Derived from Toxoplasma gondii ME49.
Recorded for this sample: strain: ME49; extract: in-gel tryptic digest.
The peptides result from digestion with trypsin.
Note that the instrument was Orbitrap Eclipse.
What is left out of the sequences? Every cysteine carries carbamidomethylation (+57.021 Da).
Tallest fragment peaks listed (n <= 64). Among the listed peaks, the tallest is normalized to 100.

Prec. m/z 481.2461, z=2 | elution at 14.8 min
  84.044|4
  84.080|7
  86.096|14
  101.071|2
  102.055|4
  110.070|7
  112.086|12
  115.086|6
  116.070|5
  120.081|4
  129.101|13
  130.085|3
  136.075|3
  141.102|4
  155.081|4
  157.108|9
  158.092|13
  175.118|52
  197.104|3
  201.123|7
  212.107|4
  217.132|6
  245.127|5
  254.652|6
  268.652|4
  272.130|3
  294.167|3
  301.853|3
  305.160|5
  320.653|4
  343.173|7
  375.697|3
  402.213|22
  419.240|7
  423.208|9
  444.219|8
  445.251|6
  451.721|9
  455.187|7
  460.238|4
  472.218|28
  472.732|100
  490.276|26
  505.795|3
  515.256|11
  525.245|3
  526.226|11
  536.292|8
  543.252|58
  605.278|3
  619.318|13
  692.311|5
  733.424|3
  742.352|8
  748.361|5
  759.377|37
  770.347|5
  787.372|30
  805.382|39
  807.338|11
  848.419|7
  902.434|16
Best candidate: RGEEAPFR
Estimated confidence: 99%
Close rivals: none in contention
Calculated mass: 960.4777 Da | Error: -0.1 ppm | Explained intensity: 74% | Cleavages seen: 7 of 7 | Taxon: Toxoplasma gondii | Precursor neutral mass: 960.478 Da
Interpreted peaks: {"precursor-NH3++": 472.732, "b5": 543.252, "y1": 175.118, "y7": 805.382, "a7": 759.377, "b7": 787.372, "b4": 472.218, "y4": 490.276, "y3-NH3": 402.213, "y5": 619.318, "y1-NH3": 158.092, "immonium R-NH3": 112.086, "b5-NH3": 526.226, "a5": 515.256, "y1-H2O": 157.108, "a4": 444.219, "b3": 343.173, "y3": 419.240, "b4-NH3": 455.187, "internal PF-CO": 217.132, "y2-NH3": 305.160, "internal PF": 245.127, "b7-NH3": 770.347, "y6": 748.361, "b6++": 320.653, "immonium E": 102.055, "immonium E-H2O": 84.044, "immonium F": 120.081, "b5-H2O": 525.245, "b5++": 272.130, "b2-NH3": 197.104}